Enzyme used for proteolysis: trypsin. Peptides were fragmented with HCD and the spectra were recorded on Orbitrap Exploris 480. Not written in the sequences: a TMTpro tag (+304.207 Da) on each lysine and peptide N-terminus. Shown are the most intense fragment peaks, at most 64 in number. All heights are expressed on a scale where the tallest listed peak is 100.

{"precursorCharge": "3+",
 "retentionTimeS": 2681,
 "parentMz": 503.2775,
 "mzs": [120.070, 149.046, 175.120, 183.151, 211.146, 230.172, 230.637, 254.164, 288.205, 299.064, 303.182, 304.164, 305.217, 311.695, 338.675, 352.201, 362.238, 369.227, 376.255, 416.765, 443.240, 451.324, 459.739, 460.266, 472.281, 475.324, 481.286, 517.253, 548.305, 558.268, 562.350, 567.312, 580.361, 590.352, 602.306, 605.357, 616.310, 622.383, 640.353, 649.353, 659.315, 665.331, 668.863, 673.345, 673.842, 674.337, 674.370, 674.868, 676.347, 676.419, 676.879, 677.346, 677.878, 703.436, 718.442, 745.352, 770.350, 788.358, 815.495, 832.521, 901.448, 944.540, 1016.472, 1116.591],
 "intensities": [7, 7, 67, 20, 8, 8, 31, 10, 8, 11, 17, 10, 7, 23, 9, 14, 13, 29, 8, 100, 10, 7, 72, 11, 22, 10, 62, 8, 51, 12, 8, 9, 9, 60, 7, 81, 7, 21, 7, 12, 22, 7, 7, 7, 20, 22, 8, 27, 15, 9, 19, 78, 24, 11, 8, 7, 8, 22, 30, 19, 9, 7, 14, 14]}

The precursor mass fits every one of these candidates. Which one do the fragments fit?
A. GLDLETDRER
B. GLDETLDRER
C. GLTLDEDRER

Candidate A.

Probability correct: 0.99
Marked peaks: 459.74 is y7^2 | 175.12 is y1 | 590.35 is b3 | 230.64 is y3^2 | 659.32 is y5-NH3 | 788.36 is y6-NH3 | 676.35 is y5 | 1016.47 is y8-NH3 | 362.24 is b1 | 558.27 is y4-NH3 | 460.27 is y3 | 703.44 is b4 | 475.32 is b2 | 443.24 is y3-NH3 | 304.16 is y2 | 901.45 is y7-NH3 | 338.68 is y5^2 | 517.25 is y8^2 | 305.22 is whole tag
Likely interfering peptide: AGDEPLPRPPR [z=3] - 369.23 is y3 | 548.31 is b3 | 622.38 is y5 | 677.35 is b4 | 832.52 is y7